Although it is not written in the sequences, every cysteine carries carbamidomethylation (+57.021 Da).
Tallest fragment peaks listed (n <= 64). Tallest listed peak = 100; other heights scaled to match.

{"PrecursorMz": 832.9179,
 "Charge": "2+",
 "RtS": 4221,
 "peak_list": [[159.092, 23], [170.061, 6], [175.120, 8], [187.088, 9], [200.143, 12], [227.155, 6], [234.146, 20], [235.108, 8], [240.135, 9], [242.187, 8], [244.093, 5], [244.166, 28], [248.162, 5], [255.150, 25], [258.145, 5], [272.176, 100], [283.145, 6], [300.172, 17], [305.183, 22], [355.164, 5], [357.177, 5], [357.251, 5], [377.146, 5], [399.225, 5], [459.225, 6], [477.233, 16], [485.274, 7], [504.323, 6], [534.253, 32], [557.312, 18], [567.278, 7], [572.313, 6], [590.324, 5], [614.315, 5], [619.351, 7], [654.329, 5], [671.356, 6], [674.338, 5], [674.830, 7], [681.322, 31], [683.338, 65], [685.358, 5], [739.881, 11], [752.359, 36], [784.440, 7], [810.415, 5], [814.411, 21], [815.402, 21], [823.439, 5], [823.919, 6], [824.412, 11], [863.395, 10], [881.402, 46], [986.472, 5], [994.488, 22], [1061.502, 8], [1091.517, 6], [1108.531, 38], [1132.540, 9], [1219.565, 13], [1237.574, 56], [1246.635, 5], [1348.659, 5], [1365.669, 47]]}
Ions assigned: 234.146 -> y2 +SK, 305.183 -> y3 +A, 477.233 -> y5 +GD, 534.253 -> y6 +G, 681.322 -> y7 +F, 752.359 -> y8 +A, 881.402 -> y9 +E, 994.488 -> y10 +I, 1108.531 -> y11 +N, 1237.574 -> y12 +E, 1365.669 -> y13 +K, 683.338 -> y13^2, 739.881 -> y14^2 +I, 300.172 -> b2 +WI, 557.312 -> b4 +KE, 671.356 -> b5 +N, 784.440 -> b6 +I, 459.225 -> y5-H2O, 863.395 -> y9-H2O, 1219.565 -> y12-H2O, 674.338 -> y13-H2O^2, 674.830 -> y13-NH3^2, 654.329 -> b5-NH3, 614.315 -> b11-H2O^2, 272.176 -> a2, 823.919 -> p-H2O^2, 824.412 -> p-NH3^2, 240.135 -> KE-H2O internal, 242.187 -> IK internal, 244.093 -> EN internal, 258.145 -> KE internal, 357.177 -> ENI internal, 377.146 -> FGGD internal, 485.274 -> IKEN internal, 159.092 -> imm W
Rank 1: WIKENIEAFGGDASK
Match probability: 99%
Alternative assignments: -
PTMs: none
Chemical formula: C75H113N19O24
Mass error: +0.4 ppm
Bond coverage: 12 of 14
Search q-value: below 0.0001
Precursor neutral mass: 1663.821 Da
Residues whose order the peaks leave open: G11-D12, S14-K15

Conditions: Sample from Bombyx mori. For digestion, trypsin was used. These are HCD spectra acquired on Orbitrap Exploris 480.